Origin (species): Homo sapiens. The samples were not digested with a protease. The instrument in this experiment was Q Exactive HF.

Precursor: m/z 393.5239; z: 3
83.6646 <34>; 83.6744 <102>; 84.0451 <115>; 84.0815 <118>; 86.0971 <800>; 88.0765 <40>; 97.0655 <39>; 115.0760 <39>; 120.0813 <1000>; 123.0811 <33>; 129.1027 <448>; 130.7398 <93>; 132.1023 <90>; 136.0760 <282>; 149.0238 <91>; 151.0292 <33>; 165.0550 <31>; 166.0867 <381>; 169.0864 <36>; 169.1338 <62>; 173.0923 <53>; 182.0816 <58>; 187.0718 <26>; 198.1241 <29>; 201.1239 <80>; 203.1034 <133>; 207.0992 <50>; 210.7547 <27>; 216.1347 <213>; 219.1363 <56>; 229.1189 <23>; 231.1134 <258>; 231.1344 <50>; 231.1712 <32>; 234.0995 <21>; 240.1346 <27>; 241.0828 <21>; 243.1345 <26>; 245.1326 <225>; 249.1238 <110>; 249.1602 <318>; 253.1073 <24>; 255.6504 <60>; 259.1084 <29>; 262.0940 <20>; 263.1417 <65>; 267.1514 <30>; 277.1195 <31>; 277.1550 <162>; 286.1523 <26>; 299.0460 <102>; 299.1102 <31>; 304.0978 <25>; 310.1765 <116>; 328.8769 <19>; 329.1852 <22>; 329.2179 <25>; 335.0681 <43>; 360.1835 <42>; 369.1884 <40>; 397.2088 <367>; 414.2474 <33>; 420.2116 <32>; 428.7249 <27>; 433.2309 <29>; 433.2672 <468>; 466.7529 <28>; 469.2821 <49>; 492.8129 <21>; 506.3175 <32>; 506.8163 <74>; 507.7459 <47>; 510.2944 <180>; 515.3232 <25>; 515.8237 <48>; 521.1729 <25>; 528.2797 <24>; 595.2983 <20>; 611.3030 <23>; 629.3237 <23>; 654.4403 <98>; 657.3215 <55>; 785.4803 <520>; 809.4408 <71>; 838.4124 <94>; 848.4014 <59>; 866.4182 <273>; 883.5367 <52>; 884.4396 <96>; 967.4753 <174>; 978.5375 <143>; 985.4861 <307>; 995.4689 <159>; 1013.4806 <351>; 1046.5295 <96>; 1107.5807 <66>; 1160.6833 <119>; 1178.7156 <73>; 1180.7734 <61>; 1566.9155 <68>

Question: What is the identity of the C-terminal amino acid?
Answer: F, that is, phenylalanine.

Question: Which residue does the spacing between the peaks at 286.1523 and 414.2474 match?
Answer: Gap: 128.0951 | Match: lysine (K) | Residue mass: 128.0950

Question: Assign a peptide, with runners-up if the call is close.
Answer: REKHGEEFF (prob. 95%)

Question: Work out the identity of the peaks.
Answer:
84.0451,Imm-E-H2O
84.0815,Imm-K-NH3
120.0813,Imm-F
166.0867,y1
267.1514,b4-H2O++
286.1523,b2
360.1835,b6-H2O++
369.1884,b6++
414.2474,b3
848.4014,b7-H2O
866.4182,b7
985.4861,a8
995.4689,b8-H2O
1013.4806,b8